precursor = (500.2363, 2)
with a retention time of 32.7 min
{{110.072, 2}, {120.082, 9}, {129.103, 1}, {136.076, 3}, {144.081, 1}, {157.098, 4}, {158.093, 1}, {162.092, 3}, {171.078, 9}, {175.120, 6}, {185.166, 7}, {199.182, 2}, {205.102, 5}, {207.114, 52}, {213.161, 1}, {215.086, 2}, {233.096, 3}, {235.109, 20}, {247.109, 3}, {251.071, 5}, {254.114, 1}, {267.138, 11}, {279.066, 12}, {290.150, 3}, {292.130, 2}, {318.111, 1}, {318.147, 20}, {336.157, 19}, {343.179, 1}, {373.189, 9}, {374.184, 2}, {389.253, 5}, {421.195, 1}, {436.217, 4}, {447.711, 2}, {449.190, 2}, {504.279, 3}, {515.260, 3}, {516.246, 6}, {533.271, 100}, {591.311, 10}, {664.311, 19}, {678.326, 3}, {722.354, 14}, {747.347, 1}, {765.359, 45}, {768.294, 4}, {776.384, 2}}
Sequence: SFTMPSSSR, probability 0.99
Calculated mass: 998.4491 Da
Mass error: +8.9 ppm
Backbone bonds with an ion: 5 of 8
Protein match: Dedicator of cytokinesis protein 1 (DOCK1, Q14185)
Protein positions: 1635-1643
Stretches of unproven order: S1-F2
Fragment annotation:
m/z 175.120: y1 +R
m/z 436.217: y4 +SSS
m/z 533.271: y5 +P
m/z 267.138: y5++
m/z 664.311: y6 +M
m/z 765.359: y7 +T
m/z 235.109: b2 +SF
m/z 336.157: b3 +T
m/z 158.093: y1-NH3
m/z 515.260: y5-H2O
m/z 516.246: y5-NH3
m/z 747.347: y7-H2O
m/z 447.711: y8-H2O++
m/z 318.147: b3-H2O
m/z 449.190: b4-H2O
m/z 207.114: a2
m/z 205.102: internal-TM-CO
m/z 215.086: internal-TM-H2O
m/z 233.096: internal-TM
m/z 120.082: imm(F)

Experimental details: Origin (species): Homo sapiens. Proteins were digested with trypsin. The method of fragmentation was HCD.